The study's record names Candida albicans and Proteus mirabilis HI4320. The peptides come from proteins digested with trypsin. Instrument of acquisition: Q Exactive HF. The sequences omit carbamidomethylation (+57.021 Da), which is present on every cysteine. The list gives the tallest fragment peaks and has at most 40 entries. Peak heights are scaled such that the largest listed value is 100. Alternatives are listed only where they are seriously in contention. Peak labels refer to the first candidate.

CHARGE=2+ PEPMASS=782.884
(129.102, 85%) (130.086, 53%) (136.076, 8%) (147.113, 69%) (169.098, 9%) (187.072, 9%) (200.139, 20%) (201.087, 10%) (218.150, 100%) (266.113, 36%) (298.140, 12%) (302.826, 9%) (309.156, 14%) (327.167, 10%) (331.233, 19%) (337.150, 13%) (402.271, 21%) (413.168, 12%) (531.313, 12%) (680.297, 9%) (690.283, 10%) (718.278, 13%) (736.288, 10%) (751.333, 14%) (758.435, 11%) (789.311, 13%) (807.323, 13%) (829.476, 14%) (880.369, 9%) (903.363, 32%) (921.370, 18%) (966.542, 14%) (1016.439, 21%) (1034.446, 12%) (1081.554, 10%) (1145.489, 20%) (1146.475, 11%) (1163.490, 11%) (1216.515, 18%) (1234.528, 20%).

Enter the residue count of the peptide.
Residue count: 15.

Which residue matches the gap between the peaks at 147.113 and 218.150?
The gap equals 71.037 and corresponds to alanine (A), which has a residue mass of 71.037.

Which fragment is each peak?
218.150 is y2 | 129.102 is y1-H2O | 147.113 is y1 | 130.086 is y1-NH3 | 266.113 is b3-H2O | 903.363 is b9-H2O | 402.271 is y4 | 1016.439 is b10-H2O | 200.139 is y2-H2O | 1145.489 is b11-H2O | 1234.528 is b12 | 331.233 is y3 | 1216.515 is b12-H2O | 921.370 is b9 | 966.542 is y9 | 829.476 is y8 | 718.278 is b7-H2O | 789.311 is b8-H2O | 337.150 is b4-H2O | 807.323 is b8 | 1034.446 is b10 | 531.313 is y5 | 298.140 is internal PAE | 413.168 is internal PAED | 1163.490 is b11 | 758.435 is y7 | 1146.475 is b11-NH3 | 736.288 is b7 | 201.087 is internal AE | 1081.554 is y10 | 187.072 is b2 | 169.098 is internal PA

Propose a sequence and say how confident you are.
EGPAEDHANIEAIAK, probability 99%